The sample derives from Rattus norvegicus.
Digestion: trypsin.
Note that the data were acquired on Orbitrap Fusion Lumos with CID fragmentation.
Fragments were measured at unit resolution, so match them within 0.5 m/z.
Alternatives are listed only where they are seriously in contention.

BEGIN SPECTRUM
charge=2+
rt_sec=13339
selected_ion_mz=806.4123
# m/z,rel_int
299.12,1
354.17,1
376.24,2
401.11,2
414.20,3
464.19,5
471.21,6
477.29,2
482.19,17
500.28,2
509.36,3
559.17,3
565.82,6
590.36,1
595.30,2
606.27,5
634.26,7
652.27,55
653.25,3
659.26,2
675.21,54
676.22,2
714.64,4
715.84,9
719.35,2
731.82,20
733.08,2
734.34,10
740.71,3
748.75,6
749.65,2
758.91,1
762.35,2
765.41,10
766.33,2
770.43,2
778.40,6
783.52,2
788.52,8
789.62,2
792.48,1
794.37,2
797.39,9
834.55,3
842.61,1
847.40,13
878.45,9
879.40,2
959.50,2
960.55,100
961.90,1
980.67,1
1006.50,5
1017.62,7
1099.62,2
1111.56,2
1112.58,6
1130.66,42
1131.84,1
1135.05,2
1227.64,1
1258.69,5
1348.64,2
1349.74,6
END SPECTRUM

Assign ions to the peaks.
ion	m/z
y3	354.17
y4	482.19
y5	595.30
y6	652.27
y7	765.41
y8	878.45
y9	1006.50
b3	606.27
b4	734.34
b5	847.40
b6	960.55
b7	1017.62
b8	1130.66
b9	1258.69
y4-H2O	464.19
y6-H2O	634.26
b8-H2O	1112.58
parent-H2O 2+	797.39
y6 iso1	653.25
y7 iso1	766.33
y8 iso1	879.40
b8 iso1	1131.84

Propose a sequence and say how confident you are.
[TMT6plex]-NDFQLIGIQDGY
Conf.: 99%

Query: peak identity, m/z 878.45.
It is y8 at m/z 878.45: the last 8 residues (LIGIQDGY), charge 1+.

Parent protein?
Eukaryotic translation initiation factor 5A-1 (Eif5a, Q3T1J1), residues 87 to 98; number of other genes with the same peptide: 1.

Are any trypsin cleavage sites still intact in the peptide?
Zero.

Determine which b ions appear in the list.
b3, b4, b5, b6, b7, b8 and b9.